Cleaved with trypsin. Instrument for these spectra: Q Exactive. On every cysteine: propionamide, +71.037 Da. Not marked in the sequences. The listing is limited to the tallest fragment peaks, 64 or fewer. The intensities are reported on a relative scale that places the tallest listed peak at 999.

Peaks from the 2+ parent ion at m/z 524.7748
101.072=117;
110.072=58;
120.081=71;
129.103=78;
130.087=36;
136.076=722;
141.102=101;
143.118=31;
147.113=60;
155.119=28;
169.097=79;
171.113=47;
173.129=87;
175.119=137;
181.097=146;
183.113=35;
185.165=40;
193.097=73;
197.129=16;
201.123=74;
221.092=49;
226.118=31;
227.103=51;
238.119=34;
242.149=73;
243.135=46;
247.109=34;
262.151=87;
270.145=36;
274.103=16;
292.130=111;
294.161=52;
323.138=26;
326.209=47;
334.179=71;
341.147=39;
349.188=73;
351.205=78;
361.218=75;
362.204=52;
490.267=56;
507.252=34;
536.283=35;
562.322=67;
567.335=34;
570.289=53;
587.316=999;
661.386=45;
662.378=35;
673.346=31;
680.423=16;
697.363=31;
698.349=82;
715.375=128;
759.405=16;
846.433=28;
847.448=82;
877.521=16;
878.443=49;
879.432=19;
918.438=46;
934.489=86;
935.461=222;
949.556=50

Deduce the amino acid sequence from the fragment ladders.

With a charge of 2+, the precursor at m/z 524.7748 amounts to 1047.535 Da as a neutral molecule.

Take water plus a proton (19.018) as the start and read the y series from the C-terminus:
y1 175.119: +156.101 = R
y2 262.151: +87.032 = S
y3 361.218: +99.067 = V
y4 490.267: +129.049 = E
y5 587.316: +97.049 = P
y6 715.375: +128.059 = Q
y7 878.443: +163.068 = Y
y8 935.461: +57.018 = G
Mass difference, last y ion to MH+: 113.08 = L/I

The b series goes from the N-terminus, and its starting value is a proton (1.007):
b2 171.113: +170.106 = a gap that could be A + V, or G + L/I
b3 334.179: +163.066 = Y

Match: LGYQPEVSR, calculated mass 1047.535 Da. Note that the steps do not separate L from I.

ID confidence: 99%
Matched peaks: Q immonium (101.072), Y immonium (136.076), a2 (143.118), b2 (171.113), y1 (175.119), internal GY-CO (193.097), internal GY (221.092), internal QP (226.118), internal PE (227.103), y2 (262.151), internal YQ (292.130), y5^2+ (294.161), b3 (334.179), y6-H2O^2+ (349.188), y3 (361.218), y4 (490.267), y5-NH3 (570.289), y5 (587.316), y6-H2O (697.363), y6-NH3 (698.349), y6 (715.375), y7 (878.443), y8-NH3 (918.438), y8 (935.461)